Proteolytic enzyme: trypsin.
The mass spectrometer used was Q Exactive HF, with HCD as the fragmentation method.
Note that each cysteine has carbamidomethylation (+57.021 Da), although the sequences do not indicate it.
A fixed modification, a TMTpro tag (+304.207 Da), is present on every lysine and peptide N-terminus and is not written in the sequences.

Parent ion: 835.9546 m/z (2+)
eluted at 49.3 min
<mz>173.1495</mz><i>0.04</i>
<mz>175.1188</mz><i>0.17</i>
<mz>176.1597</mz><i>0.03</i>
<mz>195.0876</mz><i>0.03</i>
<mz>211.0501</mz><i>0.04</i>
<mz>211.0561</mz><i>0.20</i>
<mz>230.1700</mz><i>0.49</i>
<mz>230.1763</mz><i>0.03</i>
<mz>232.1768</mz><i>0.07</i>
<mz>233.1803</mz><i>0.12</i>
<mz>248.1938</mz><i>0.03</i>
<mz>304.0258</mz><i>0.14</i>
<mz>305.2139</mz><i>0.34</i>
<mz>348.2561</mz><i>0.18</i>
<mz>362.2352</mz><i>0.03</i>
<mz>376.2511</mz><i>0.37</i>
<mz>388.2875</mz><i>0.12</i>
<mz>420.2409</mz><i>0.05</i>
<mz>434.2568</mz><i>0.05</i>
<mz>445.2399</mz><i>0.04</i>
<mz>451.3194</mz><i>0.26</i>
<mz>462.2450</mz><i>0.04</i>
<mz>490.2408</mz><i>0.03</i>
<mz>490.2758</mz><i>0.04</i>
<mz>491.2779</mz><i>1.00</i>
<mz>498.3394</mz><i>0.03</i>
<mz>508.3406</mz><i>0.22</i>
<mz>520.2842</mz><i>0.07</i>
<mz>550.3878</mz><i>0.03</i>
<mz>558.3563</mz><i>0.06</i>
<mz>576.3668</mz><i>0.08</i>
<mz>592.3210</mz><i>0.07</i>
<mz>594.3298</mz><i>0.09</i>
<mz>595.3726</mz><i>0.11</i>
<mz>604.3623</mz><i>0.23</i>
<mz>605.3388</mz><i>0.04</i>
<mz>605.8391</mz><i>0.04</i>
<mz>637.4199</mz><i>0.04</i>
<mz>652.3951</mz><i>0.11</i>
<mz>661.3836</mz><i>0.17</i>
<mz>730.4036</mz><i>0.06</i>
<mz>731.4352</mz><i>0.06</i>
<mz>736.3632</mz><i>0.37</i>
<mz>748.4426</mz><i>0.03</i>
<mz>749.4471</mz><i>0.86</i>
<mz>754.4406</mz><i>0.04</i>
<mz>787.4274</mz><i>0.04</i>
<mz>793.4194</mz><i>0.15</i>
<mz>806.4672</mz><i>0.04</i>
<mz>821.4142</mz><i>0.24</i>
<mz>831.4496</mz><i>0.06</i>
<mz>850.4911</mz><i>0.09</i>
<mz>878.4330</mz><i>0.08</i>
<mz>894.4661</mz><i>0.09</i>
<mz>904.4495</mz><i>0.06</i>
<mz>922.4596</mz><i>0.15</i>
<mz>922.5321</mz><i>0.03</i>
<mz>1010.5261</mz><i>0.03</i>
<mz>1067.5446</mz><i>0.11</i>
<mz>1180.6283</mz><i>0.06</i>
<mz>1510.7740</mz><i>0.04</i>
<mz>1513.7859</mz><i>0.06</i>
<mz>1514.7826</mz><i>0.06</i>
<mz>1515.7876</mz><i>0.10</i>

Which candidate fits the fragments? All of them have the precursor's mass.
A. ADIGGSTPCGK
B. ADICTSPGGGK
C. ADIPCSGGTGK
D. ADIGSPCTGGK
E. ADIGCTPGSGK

Answer: E
Match counts for b and y ions: 9 for A, 8 for B, 7 for C, 10 for D and 15 for E.

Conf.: 99%
Matched peaks: 305.2139 (intact tag); 348.2561 (a1); 376.2511 (b1); 451.3194 (y1); 491.2779 (b2); 508.3406 (y2); 576.3668 (a3); 595.3726 (y3); 604.3623 (b3); 652.3951 (y4); 661.3836 (b4); 731.4352 (y5-H2O); 749.4471 (y5); 793.4194 (a5); 821.4142 (b5); 850.4911 (y6); 894.4661 (a6); 904.4495 (b6-H2O); 922.4596 (b6); 1010.5261 (y7); 1067.5446 (y8); 1180.6283 (y9)